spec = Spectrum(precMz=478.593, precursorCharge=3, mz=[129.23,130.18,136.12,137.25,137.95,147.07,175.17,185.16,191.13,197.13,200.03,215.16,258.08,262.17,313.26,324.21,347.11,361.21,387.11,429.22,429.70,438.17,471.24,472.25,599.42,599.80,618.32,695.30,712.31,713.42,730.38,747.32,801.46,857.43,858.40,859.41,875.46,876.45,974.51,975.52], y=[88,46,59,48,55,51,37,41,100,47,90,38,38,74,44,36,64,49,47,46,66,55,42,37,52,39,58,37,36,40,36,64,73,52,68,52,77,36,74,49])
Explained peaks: a2+ at 191.13, y7+ at 875.46, y8+ at 974.51, y2+ at 262.17, b3+ at 347.11, y6+ at 747.32, y5+ at 618.32, y7++ at 438.17, y1+ at 147.07, y3+ at 361.21, y8+ isotope at 975.52, y7+ isotope at 876.45
Match: FAQLVQEEKVDK
P(correct): 0.99
Molecular formula: C64H104N16O21
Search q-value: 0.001
Precursor neutral mass: 1432.757 Da
Order not shown by the fragments: F1-Q3, E8-K9

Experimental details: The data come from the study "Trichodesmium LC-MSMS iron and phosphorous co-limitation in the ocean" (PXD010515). Organism(s): Trichodesmium erythraeum IMS101. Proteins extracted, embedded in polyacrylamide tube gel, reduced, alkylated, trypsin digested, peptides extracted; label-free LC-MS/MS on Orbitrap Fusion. Sample details: strain: IMS101. Protein cleavage by trypsin. Instrument of acquisition: Orbitrap Fusion. Low-resolution MS/MS; allow 0.5 m/z on fragment masses.